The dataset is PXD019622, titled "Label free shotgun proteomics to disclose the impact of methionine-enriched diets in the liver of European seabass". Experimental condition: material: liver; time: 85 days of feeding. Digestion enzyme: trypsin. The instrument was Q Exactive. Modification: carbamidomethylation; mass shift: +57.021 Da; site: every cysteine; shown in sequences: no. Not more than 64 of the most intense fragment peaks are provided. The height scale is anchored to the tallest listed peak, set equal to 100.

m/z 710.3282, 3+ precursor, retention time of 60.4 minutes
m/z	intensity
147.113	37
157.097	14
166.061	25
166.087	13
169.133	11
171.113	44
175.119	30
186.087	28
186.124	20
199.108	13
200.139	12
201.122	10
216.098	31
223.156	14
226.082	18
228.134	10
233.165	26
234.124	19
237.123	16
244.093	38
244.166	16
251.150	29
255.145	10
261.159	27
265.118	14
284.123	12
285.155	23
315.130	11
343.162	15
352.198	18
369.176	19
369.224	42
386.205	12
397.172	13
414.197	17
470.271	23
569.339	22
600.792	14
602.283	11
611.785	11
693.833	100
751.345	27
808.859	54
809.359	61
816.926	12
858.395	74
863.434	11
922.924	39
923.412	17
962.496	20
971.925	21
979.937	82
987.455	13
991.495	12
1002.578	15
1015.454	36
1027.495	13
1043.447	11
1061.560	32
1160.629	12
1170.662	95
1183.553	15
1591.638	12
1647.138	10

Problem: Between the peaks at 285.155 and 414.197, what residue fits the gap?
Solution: That is a gap of 129.042, so it matches glutamate (E) (residue mass 129.043).

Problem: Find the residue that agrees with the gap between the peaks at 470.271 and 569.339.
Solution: Observed difference: 99.068. Matching residue: valine (V). Residue mass: 99.068.

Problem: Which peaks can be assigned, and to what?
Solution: 175.12 is y1 | 369.22 is y3 | 470.27 is y4 | 569.34 is y5 | 987.46 is y8 | 600.79 is y10++ | 693.83 is y11++ | 751.35 is y12++ | 808.86 is y13++ | 858.40 is y14++ | 979.94 is y16++ | 1015.45 is y17++ | 171.11 is b2 | 285.16 is b3 | 414.20 is b4 | 255.15 is y2-NH3 | 352.20 is y3-NH3 | 1183.55 is y10-NH3 | 397.17 is b4-NH3 | 386.21 is a4 | 186.09 is int AN | 199.11 is int TP | 201.12 is int VT | 216.10 is int NE-CO | 226.08 is int NE-H2O | 244.09 is int NE | 315.13 is int ANE | 343.16 is int NEV | 809.36 is y13++ M+1

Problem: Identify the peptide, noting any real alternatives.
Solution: VANEVDDWGRECEVTPPR
Confidence in the match: 99%

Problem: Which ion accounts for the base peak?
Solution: m/z 693.833 = y11++; the last 11 residues (WGRECEVTPPR), charge 2+.

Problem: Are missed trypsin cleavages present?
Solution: 1 (after R10).

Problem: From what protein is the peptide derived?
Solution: Acyl-CoA dehydrogenase family member 11 (A0A8C4HCT3), residues 99 to 116 (not unique: other genes encoding it, 2).

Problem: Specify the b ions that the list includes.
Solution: b2, b3 and b4.